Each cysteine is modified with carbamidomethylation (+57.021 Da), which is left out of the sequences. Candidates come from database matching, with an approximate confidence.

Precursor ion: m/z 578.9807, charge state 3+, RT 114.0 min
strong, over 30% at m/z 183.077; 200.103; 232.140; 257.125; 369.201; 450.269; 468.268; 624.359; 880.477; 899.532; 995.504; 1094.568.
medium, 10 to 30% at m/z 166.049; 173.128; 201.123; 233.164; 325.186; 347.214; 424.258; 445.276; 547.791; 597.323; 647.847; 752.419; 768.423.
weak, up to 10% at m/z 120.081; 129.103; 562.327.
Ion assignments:
232.140 → y2 +GR
369.201 → y3 +H
468.268 → y4 +V
624.359 → y6 +GV
752.419 → y7 +Q
880.477 → y9 +GA
995.504 → y10 +D
1094.568 → y11 +V
547.791 → y11++
597.323 → y12++ +V
647.847 → y13++ +T
768.423 → y16++ +GAL
200.103 → b2 +AQ
257.125 → b3 +G
183.077 → b2-NH3
173.128 → int(TV-CO)
201.123 → int(TV)
Potential peptides:
  AQGALTVVDGAQGVVHGR (0.99)
PTMs: none | Formula: C73H123N25O24 | Theoretical neutral mass: 1733.9173 Da | Explained intensity: 73% | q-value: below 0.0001 | Protein's organism: Pseudomonas putida | Measured neutral mass: 1733.920 Da | Order not fixed by the main ion series: A1-Q2, A4-L5, G10-A11, G13-V14, G17-R18

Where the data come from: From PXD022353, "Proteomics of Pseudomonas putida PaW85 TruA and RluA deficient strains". The origin of the sample is Pseudomonas putida KT2440. Experimental condition: strain: PaW85 (KT2440 isogenic); material: whole cells; genotype: wild type; medium: M9 glucose + casamino acids; time: mid-log phase. Protein cleavage by trypsin. The peptides were measured on LTQ Orbitrap XL.